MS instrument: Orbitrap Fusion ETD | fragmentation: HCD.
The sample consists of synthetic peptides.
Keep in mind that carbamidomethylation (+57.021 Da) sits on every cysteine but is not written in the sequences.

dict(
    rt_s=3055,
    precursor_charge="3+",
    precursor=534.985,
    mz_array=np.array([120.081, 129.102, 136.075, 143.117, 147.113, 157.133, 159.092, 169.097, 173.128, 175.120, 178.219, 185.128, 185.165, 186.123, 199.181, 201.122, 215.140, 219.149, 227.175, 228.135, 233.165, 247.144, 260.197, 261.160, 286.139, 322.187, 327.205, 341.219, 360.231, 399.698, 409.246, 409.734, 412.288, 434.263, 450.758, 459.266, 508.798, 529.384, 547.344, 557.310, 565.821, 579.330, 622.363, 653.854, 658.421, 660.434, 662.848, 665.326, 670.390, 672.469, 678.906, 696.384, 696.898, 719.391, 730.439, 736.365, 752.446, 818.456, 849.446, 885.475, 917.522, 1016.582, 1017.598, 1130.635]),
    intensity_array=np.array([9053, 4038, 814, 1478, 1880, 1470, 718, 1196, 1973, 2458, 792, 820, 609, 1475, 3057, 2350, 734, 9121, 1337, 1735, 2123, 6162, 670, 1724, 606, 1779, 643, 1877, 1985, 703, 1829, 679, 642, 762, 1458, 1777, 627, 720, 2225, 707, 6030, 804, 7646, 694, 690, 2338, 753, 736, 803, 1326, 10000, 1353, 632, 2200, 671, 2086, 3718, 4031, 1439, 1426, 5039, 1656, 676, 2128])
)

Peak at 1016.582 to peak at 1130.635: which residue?
Gap 114.053: asparagine (N), residue mass 114.043.

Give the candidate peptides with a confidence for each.
VFLLNVVCEKLIR (prob. 0.99)

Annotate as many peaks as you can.
m/z 175.12: y1
m/z 529.38: y4
m/z 658.42: y5
m/z 818.46: y6
m/z 409.73: y6²⁺
m/z 917.52: y7
m/z 459.27: y7²⁺
m/z 1016.58: y8
m/z 508.80: y8²⁺
m/z 1130.64: y9
m/z 565.82: y9²⁺
m/z 622.36: y10²⁺
m/z 678.91: y11²⁺
m/z 752.45: y12²⁺
m/z 247.14: b2
m/z 360.23: b3
m/z 450.76: y7-NH3²⁺
m/z 557.31: y9-NH3²⁺
m/z 670.39: y11-NH3²⁺
m/z 219.15: a2
m/z 199.18: int(LL-CO)
m/z 227.18: int(LL)
m/z 228.14: int(LN)
m/z 233.17: int(FL-CO)
m/z 261.16: int(FL)
m/z 327.21: int(LNV)
m/z 341.22: int(LLN)
m/z 120.08: immonium F
m/z 1017.60: y8 M+1

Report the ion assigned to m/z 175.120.
Ion: y1. m/z: 175.120. Corresponds to the last residue (R), charge 1+.

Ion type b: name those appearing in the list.
b2 and b3.